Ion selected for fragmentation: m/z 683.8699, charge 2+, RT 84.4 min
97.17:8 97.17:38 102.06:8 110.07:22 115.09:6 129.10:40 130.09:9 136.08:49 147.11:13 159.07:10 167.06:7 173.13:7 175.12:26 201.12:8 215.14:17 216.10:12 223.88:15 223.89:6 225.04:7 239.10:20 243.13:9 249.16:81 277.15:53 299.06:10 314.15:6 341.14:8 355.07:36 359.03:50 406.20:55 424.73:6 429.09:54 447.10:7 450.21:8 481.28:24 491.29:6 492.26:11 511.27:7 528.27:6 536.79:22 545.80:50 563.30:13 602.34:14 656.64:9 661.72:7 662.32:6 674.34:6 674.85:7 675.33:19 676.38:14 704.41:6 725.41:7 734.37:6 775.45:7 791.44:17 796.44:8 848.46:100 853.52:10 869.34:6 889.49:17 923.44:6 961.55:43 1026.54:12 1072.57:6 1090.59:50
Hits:
#1 YLEIGSSNSLKR (prob. 0.99)
Calculated monoisotopic mass: 1365.7252 Da
Cleavages seen: 7 of 11
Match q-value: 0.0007
Source protein: Rab11 interacting protein, isoform A (Rip11, Q9VWS3)
Location: 403-414
Identified fragments: 102.06: imm. E; 136.08: imm. Y; 173.13: internal-SL-CO; 175.12: y1; 201.12: internal-SL; 215.14: internal-LE-CO; 243.13: internal-LE; 249.16: a2; 277.15: b2; 406.20: b3; 424.73: y8++; 481.28: y9++; 536.79: y10-H2O++; 545.80: y10++; 602.34: y11++; 704.41: y6; 791.44: y7; 848.46: y8; 961.55: y9; 1072.57: y10-H2O; 1090.59: y10

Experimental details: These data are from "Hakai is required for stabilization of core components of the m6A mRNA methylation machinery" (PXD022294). The sample was prepared from Drosophila melanogaster. Recorded for this sample: strain: S2R+; material: cells; genotype: control knockdown (lacZ dsRNA). Peptides were generated by digestion with trypsin. MS/MS on Q Exactive Plus, fragmentation by HCD.